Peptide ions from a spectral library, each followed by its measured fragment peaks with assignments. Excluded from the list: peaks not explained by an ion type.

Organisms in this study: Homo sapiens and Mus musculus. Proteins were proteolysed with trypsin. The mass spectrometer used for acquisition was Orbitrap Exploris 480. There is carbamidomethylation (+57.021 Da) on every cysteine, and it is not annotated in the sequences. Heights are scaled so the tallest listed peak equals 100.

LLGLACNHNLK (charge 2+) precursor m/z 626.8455
129.10 34 y1-H2O
130.09 16 y1-NH3
143.12 17 LG-CO internal
147.11 34 y1
171.11 16 LG internal
199.18 100 a2
227.18 39 b2
228.13 12 NL internal
242.15 11 GLA internal
260.20 20 y2
284.20 47 b3
374.24 13 y3
393.19 5 y6^2
428.71 16 y7^2
485.25 10 y8^2
511.30 15 y4
513.76 24 y9^2
570.30 13 y10^2
768.34 8 y6-NH3
785.37 29 y6
839.38 10 y7-NH3
856.41 52 y7
969.49 8 y8
1009.49 14 y9-NH3
1026.51 65 y9
1139.60 7 y10
Certainty: 99%